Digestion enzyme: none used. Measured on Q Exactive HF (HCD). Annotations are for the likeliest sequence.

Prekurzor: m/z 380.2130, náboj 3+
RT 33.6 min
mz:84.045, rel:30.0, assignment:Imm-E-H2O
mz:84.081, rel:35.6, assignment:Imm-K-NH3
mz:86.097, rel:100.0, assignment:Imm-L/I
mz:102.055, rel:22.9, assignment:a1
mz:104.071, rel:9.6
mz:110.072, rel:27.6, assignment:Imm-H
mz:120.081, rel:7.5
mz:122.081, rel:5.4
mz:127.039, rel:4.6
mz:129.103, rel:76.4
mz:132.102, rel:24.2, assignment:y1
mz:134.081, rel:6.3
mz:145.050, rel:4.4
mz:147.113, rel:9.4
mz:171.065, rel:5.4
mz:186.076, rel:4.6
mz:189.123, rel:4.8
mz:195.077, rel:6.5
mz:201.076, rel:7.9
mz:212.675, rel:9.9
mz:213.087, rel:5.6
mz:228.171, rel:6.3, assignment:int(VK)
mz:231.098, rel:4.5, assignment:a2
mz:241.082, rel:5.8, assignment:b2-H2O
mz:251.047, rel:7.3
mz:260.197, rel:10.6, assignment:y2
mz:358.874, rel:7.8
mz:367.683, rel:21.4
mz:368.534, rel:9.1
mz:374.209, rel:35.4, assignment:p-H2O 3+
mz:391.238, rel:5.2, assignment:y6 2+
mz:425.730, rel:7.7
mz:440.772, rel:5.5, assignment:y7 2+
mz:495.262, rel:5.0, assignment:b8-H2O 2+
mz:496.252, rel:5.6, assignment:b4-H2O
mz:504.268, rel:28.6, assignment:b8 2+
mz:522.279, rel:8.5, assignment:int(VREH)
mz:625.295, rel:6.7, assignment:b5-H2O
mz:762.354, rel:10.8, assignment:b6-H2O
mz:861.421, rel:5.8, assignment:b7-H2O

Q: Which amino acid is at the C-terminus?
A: L/I = leucine or isoleucine.

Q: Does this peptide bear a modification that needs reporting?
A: None.

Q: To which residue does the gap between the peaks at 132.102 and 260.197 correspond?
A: The separation is 128.095, consistent with lysine (K) at residue mass 128.095.

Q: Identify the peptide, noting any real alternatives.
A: {"EEVREHVKL": 0.99}

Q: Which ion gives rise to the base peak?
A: m/z: 86.097 | Ion: Imm-L/I | Description: the immonium ion of leucine or isoleucine

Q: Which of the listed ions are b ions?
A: b8.

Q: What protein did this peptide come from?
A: SCY1-like protein 2 (SCYL2, Q6P3W7), residues 298 to 306.